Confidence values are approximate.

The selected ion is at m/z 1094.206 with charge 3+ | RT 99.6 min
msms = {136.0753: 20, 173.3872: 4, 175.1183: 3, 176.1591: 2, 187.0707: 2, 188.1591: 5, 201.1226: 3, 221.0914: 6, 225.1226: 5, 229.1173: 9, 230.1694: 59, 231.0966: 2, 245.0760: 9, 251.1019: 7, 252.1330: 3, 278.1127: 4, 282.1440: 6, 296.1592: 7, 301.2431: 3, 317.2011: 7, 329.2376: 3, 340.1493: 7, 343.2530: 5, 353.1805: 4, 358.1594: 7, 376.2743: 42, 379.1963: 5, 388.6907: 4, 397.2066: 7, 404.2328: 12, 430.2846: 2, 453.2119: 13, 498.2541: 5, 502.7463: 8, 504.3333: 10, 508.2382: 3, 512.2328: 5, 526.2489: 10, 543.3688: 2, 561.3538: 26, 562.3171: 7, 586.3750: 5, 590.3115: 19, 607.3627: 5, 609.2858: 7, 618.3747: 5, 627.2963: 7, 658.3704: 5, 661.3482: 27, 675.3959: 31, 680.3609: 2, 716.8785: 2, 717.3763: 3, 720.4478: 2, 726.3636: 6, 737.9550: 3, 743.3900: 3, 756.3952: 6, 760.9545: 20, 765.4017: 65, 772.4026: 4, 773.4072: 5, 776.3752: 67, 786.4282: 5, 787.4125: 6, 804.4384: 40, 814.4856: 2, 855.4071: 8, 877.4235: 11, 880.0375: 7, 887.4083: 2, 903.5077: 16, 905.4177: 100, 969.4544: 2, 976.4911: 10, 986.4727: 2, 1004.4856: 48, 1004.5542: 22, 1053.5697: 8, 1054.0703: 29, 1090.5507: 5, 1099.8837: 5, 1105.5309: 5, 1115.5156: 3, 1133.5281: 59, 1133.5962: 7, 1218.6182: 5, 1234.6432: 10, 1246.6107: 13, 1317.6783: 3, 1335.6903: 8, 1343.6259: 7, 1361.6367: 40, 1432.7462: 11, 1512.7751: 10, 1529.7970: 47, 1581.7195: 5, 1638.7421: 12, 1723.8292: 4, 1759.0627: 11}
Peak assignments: y1 +K[TMT6plex] at 376.27; y2 +Q at 504.33; y3 +G at 561.35; y4 +N at 675.40; y5 +E at 804.44; y6 +V at 903.51; y7 +T at 1004.55; y8 +E at 1133.60; y9 +T at 1234.64; y10 +T at 1335.69; y11 +P at 1432.75; y11++ at 716.88; y12 +P at 1529.80; y12++ at 765.40; b1 +[TMT6plex]-S at 317.20; b2 +S at 404.23; b3 +W at 590.31; b4 +A at 661.35; b5 +D at 776.38; b6 +E at 905.42; b7 +V at 1004.49; b8 +E at 1133.53; b9 +L at 1246.61; b10 +D at 1361.64; b12 +YG at 1581.72; b13 +G at 1638.74; y4-NH3 at 658.37; y5-H2O at 786.43; y5-NH3 at 787.41; y10-H2O at 1317.68; y12-NH3 at 1512.78; y12-H2O++ at 756.40; b6-H2O at 887.41; b7-H2O at 986.47; b8-H2O at 1115.52; b10-H2O at 1343.63; a3 at 562.32; a6 at 877.42; a7 at 976.49; a8 at 1105.53; a9 at 1218.62; internal AD at 187.07; internal TV at 201.12; internal YG at 221.09; internal EV at 229.12; internal TE at 231.10; internal DE at 245.08; internal YGG at 278.11; internal PPT at 296.16; internal EVE-H2O at 340.15; internal EVE at 358.16; internal PPTT at 397.21; internal PPTTE at 526.25; internal PPTTET at 627.30; imm Y at 136.08; tag ion at 230.17; y11++ isotope at 717.38
Leading candidate: [TMT6plex]-SSWADEVELDYGGLPPTTETVENGQK[TMT6plex] 99%
Monoisotopic mass: 3279.6189 Da
From protein: Eukaryotic translation initiation factor 3 subunit G-1 (eIF3g1, Q9W4X7)
Position in protein: 9-34
Observed mass: 3279.596 Da

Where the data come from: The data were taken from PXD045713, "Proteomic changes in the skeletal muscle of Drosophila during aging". The sample comes from Drosophila melanogaster. Recorded for this sample: run type: fraction series; strain: w1118; material: thorax (skeletal muscle), male; mixed conditions: age 1 week and 8 weeks; fraction: 4. Protease for the digest: trypsin. The fragmentation method was HCD, and the measurements were made on Orbitrap Fusion.